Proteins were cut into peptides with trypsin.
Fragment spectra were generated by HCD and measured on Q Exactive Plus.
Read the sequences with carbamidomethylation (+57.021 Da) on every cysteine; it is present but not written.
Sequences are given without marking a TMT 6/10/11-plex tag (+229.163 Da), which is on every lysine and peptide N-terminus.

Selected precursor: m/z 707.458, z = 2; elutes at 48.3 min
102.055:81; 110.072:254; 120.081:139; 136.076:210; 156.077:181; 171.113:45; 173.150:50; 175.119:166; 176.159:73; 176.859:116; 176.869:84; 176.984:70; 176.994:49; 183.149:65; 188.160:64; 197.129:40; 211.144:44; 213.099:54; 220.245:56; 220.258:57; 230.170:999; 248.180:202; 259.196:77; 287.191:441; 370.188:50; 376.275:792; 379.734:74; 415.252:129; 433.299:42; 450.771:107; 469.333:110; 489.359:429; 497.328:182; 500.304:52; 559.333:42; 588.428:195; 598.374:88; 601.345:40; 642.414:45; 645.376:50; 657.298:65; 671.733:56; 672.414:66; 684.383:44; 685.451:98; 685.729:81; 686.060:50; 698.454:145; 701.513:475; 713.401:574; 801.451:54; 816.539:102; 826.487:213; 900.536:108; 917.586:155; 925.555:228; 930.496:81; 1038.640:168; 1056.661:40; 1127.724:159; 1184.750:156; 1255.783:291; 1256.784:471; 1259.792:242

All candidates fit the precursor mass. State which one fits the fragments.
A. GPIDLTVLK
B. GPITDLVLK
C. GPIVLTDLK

Choice B, GPITDLVLK. Ion types: b and y; matched: 10 for A, 14 for B and 8 for C.

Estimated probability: 99%
Annotation: y1 +K = 376.275, y2 +L = 489.359, y3 +V = 588.428, y4 +L = 701.513, y5 +D = 816.539, y6 +T = 917.586, y8 +PI = 1127.724, b1 +G = 287.191, b3 +PI = 497.328, b4 +T = 598.374, b5 +D = 713.401, b6 +L = 826.487, b7 +V = 925.555, b8 +L = 1038.640, a1 = 259.196, a3 = 469.333, p-18^2 = 698.454, internal PI-28 = 183.149, internal PI = 211.144, tag ion = 230.170